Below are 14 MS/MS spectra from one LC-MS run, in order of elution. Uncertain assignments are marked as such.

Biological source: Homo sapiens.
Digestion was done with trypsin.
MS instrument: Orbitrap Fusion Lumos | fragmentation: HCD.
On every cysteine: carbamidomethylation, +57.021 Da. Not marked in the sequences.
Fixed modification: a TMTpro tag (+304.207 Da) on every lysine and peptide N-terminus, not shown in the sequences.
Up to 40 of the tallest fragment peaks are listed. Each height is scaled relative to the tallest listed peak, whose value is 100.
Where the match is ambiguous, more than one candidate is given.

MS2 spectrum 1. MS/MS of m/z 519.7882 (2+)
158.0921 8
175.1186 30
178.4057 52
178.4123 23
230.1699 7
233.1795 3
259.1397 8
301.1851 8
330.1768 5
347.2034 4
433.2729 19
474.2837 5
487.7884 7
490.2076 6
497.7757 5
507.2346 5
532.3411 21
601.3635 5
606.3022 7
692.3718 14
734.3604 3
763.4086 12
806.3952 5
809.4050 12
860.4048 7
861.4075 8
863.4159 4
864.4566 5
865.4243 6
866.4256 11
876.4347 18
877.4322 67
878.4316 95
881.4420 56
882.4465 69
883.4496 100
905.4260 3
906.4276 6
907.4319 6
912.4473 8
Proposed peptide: AVGCATR, 65%; else AGVCATR, 30%
These differ by one swap of neighbours.
Fragment ions for the leading candidate: {"y1-17": 158.0921, "y1": 175.1186, "y2-17": 259.1397, "y3-17": 330.1768, "y3": 347.2034, "y4-17": 490.2076, "y4": 507.2346, "b3": 532.3411, "b4": 692.3718, "b5": 763.4086, "b6": 864.4566}

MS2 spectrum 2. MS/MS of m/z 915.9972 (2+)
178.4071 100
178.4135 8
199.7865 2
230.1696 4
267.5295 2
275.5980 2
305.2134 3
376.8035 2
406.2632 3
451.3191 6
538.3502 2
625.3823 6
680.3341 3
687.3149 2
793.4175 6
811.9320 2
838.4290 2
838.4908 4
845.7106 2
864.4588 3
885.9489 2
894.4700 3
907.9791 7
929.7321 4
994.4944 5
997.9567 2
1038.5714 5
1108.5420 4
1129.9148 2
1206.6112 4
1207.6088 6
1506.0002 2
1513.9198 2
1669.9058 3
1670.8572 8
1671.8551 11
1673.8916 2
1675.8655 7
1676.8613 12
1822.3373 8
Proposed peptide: TCNLAENVSSK, 99%
Molecular formula: C64[13C]14H133N17[15N]4O26S
Bonds covered: 8 of 10
Termini: one end was not made by the enzyme
Fragment ions: {"whole tag": 305.2134, "b1": 406.2632, "y1": 451.3191, "y2": 538.3502, "y3": 625.3823, "b3": 680.3341, "b4": 793.4175, "y5": 838.4908, "b5": 864.4588, "y7": 1038.5714, "b8": 1206.6112, "b8 M+1": 1207.6088}

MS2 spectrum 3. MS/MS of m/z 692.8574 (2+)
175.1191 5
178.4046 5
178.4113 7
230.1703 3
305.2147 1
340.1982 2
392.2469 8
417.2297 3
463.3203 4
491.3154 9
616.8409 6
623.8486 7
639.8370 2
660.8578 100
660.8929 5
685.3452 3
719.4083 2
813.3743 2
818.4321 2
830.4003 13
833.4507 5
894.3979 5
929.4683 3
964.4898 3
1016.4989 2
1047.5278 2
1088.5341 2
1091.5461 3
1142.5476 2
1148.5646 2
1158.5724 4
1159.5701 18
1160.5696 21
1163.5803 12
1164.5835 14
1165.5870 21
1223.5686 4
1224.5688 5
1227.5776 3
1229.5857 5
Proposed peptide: SVPMGGMM[Oxidation]VR, 85%
Molecular formula: C51[13C]7H102N14[15N]2O16S3
Bonds covered: 6 of 9
Termini: one end was not made by the enzyme
Fragment ions: {"y1": 175.1191, "whole tag": 305.2147, "b1": 392.2469, "a2": 463.3203, "b2": 491.3154, "precursor-64^2": 660.8578, "b4": 719.4083, "y8-64": 830.4003, "b6": 833.4507, "y8": 894.3979, "y9-64": 929.4683, "b7": 964.4898, "b8-64": 1047.5278}

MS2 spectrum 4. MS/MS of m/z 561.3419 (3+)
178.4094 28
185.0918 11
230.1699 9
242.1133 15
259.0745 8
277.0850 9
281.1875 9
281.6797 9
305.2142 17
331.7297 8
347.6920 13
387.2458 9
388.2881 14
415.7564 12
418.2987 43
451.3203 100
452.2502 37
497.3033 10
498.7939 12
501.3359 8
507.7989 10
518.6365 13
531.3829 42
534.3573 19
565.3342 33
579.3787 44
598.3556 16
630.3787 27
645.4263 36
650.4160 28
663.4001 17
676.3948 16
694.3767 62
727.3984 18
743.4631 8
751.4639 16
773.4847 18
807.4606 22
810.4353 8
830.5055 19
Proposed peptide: LLNQGTTAQK, 99%
Molecular formula: C61[13C]14H130N16[15N]4O22
Bonds covered: 9 of 9
Termini: one end was not made by the enzyme
Fragment ions: {"y2-17^2": 281.6797, "whole tag": 305.2142, "b1": 418.2987, "y1": 451.3203, "b2": 531.3829, "y2": 579.3787, "b3": 645.4263, "y3": 650.4160, "y4": 751.4639, "b4": 773.4847, "b5": 830.5055}

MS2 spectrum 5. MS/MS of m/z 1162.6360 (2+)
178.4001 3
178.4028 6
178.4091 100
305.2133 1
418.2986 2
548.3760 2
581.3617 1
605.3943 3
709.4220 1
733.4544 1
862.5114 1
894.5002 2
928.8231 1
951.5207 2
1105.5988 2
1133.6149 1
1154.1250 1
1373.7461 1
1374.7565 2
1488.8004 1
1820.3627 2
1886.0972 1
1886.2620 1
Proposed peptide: LYQGAGGPGPGGFGAQGPK, 90%
Molecular formula: C93[13C]14H164N24[15N]4O29
Bonds covered: 9 of 18
Termini: one end was not made by the enzyme
Fragment ions: {"whole tag": 305.2133, "b1": 418.2986, "y2": 548.3760, "b2": 581.3617, "y3": 605.3943, "b3": 709.4220, "y4": 733.4544, "b6": 894.5002, "b7": 951.5207, "b9": 1105.5988, "precursor-17^2": 1154.1250, "y12": 1373.7461, "y12 M+1": 1374.7565}

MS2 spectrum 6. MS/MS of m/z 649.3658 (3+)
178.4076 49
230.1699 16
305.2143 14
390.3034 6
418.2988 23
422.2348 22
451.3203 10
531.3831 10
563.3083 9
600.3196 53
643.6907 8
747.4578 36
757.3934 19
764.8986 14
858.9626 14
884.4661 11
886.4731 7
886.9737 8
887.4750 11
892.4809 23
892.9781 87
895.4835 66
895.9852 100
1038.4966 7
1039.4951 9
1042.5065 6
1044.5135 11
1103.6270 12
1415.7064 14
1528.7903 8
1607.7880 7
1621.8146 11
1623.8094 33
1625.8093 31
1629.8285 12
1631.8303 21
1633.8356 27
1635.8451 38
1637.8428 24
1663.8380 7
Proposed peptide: no confident match

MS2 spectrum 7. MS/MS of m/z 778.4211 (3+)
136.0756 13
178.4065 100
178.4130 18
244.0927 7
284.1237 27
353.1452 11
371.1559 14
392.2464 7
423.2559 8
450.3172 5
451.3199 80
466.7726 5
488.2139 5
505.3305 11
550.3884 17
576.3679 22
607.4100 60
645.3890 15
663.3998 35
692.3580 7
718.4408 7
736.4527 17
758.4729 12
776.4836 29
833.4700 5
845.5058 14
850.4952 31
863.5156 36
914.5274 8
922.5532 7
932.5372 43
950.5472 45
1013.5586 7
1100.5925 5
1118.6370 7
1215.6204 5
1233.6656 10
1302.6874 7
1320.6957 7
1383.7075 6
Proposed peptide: SLASLSSPADSYNEGVK, 99%
Molecular formula: C89[13C]14H167N21[15N]4O35
Bonds covered: 15 of 16
Termini: one end was not made by the enzyme
Fragment ions: {"imm. Y": 136.0756, "int. NE": 244.0927, "int. PAD": 284.1237, "int. SPAD": 371.1559, "b1": 392.2464, "y1": 451.3199, "b2": 505.3305, "y2": 550.3884, "b3": 576.3679, "y3": 607.4100, "b4-18": 645.3890, "b4": 663.3998, "y10^2": 692.3580, "y4-18": 718.4408, "y4": 736.4527, "b5-18": 758.4729, "b5": 776.4836, "y5-17": 833.4700, "b6-18": 845.5058, "y5": 850.4952, "b6": 863.5156, "a7": 922.5532, "b7-18": 932.5372, "b7": 950.5472, "y6": 1013.5586, "y7": 1100.5925, "b9": 1118.6370, "y8": 1215.6204, "b10": 1233.6656, "b11-18": 1302.6874, "b11": 1320.6957, "y10": 1383.7075}

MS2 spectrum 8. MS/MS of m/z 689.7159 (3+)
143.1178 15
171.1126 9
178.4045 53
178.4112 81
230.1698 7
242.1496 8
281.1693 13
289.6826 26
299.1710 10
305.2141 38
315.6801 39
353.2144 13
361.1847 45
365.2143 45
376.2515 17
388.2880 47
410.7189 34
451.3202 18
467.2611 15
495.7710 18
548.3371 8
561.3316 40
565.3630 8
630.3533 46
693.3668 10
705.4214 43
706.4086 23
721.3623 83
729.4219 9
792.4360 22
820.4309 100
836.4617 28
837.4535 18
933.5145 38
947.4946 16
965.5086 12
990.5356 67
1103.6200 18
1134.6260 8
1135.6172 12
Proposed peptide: AGQCVIGLQMGT[Dehydrated]NK, 90%
Molecular formula: C76[13C]14H153N21[15N]4O25S2
Bonds covered: 11 of 13
Fragment ions: {"int. IG-28": 143.1178, "int. IG": 171.1126, "int. LQ": 242.1496, "int. GLQ": 299.1710, "whole tag": 305.2141, "y4^2": 353.2144, "b1": 376.2515, "y1": 451.3202, "y2-17": 548.3371, "b3": 561.3316, "y2": 565.3630, "a4": 693.3668, "y4": 705.4214, "b4": 721.3623, "a5": 792.4360, "b5": 820.4309, "y5": 836.4617, "b6": 933.5145, "y6-17": 947.4946, "b7": 990.5356, "b8": 1103.6200, "y8": 1134.6260}

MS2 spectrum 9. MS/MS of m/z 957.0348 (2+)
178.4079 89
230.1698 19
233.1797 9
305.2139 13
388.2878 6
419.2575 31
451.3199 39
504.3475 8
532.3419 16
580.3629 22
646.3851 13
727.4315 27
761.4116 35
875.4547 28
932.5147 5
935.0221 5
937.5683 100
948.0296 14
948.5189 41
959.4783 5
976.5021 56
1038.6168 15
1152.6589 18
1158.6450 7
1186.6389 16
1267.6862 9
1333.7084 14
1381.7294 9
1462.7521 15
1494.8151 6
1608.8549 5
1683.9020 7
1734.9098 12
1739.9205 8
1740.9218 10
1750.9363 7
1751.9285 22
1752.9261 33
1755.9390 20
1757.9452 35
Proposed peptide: NLNDNTPLFEK, 99%
Molecular formula: C73[13C]14H139N17[15N]4O26
Bonds covered: 9 of 10
Termini: one end was not made by the enzyme
Fragment ions: {"whole tag": 305.2139, "b1": 419.2575, "y1": 451.3199, "a2": 504.3475, "b2": 532.3419, "y2": 580.3629, "b3": 646.3851, "y3": 727.4315, "b4": 761.4116, "b5": 875.4547, "y5": 937.5683, "precursor-18^2": 948.0296, "precursor-17^2": 948.5189, "b6-17": 959.4783, "b6": 976.5021, "y6": 1038.6168, "y7": 1152.6589, "a8": 1158.6450, "b8": 1186.6389, "y8": 1267.6862, "b9": 1333.7084, "y9": 1381.7294, "b10": 1462.7521, "y10": 1494.8151}

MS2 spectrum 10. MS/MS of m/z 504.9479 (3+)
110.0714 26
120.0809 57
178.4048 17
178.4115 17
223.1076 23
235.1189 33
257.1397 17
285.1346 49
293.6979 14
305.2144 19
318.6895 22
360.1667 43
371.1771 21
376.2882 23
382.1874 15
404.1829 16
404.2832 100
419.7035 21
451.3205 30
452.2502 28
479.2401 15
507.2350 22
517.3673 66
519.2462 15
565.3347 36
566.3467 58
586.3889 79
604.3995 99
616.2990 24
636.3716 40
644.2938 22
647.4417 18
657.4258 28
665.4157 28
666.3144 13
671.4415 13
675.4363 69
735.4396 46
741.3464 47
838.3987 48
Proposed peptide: VLSAPPHFHFG, 99%
Molecular formula: C67[13C]7H106N16[15N]2O16
Bonds covered: 9 of 10
Termini: one end was not made by the enzyme
Fragment ions: {"imm. H": 110.0714, "imm. F": 120.0809, "y2": 223.1076, "int. PH": 235.1189, "int. HF-28": 257.1397, "int. HF": 285.1346, "whole tag": 305.2144, "y3": 360.1667, "y6^2": 371.1771, "a1": 376.2882, "int. PHF": 382.1874, "b1": 404.2832, "y7^2": 419.7035, "int. PPHF": 479.2401, "y4": 507.2350, "b2": 517.3673, "int. PHFH": 519.2462, "b3-18": 586.3889, "b3": 604.3995, "int. PPHFH": 616.2990, "y5": 644.2938, "a4": 647.4417, "b4-18": 657.4258, "int. PHFHF": 666.3144, "b4": 675.4363, "y6": 741.3464, "y7": 838.3987}

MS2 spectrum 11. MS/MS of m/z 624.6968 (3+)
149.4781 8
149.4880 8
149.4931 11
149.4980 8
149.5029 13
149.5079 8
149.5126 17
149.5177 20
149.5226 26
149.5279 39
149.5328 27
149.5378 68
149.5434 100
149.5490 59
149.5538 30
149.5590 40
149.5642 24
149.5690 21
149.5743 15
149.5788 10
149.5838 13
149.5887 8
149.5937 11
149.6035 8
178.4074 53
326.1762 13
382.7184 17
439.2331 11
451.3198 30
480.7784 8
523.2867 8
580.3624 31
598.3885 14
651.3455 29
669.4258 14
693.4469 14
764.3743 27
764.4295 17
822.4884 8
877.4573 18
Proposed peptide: EDSQLVAGVAFK, 80%
Fragment ions: {"y1": 451.3198, "y2": 598.3885, "y3": 669.4258, "b4": 764.3743, "b5": 877.4573}

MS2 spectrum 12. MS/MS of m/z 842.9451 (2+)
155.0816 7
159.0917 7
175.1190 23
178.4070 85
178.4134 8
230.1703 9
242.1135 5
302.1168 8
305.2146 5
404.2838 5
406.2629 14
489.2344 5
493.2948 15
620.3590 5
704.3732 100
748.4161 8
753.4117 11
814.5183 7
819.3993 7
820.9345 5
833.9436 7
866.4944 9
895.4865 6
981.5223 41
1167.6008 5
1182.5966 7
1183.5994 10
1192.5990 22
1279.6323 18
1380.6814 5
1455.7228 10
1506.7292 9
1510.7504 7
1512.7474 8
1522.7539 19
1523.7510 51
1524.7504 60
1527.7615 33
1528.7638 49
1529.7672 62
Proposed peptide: TSPYLDWTIER, 99%
Molecular formula: C71[13C]7H118N16[15N]2O23
Bonds covered: 7 of 10
Termini: one end was not made by the enzyme
Fragment ions: {"imm. W": 159.0917, "y1": 175.1190, "whole tag": 305.2146, "b1": 406.2629, "int. PYLD": 489.2344, "b2": 493.2948, "y5": 704.3732, "b4": 753.4117, "y6": 819.3993, "precursor-18^2": 833.9436, "b5": 866.4944, "b6": 981.5223, "b7": 1167.6008, "y9": 1192.5990, "y10": 1279.6323}

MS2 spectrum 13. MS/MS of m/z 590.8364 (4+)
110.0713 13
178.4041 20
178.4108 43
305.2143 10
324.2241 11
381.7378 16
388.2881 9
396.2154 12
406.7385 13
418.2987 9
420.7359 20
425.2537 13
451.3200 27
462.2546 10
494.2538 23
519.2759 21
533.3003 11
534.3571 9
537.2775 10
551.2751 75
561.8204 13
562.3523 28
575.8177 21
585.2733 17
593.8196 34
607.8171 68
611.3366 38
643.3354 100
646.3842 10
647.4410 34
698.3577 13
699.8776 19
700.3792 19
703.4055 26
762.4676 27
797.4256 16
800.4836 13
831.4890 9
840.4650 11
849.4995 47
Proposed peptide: NGGLGHM[Oxidation]NIALLSDLT[Dehydrated]K, 90%
Molecular formula: C91[13C]14H176N24[15N]4O30S
Bonds covered: 14 of 16
Fragment ions: {"imm. H": 110.0713, "whole tag": 305.2143, "y3^2": 324.2241, "y4^2": 381.7378, "b6^2": 420.7359, "y5^2": 425.2537, "y1": 451.3200, "b7^2": 494.2538, "b3": 533.3003, "y2": 534.3571, "b8^2": 551.2751, "b9^2": 607.8171, "b10^2": 643.3354, "b4": 646.3842, "y3": 647.4410, "b11^2": 699.8776, "b11^2 M+1": 700.3792, "b5": 703.4055, "y4": 762.4676, "y5-18": 831.4890, "b6": 840.4650, "y5": 849.4995}

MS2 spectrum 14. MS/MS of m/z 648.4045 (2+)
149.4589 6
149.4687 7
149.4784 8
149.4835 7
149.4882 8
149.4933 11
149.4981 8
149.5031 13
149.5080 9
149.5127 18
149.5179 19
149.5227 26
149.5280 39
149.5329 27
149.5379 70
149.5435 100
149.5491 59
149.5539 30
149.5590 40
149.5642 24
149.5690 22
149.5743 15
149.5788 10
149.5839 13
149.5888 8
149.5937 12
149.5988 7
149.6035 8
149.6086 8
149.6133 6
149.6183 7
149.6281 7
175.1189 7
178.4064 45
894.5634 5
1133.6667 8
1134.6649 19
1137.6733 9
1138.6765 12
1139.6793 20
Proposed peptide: YLSLILNR, 50%
Fragment ions: {"y1": 175.1189, "b5": 894.5634}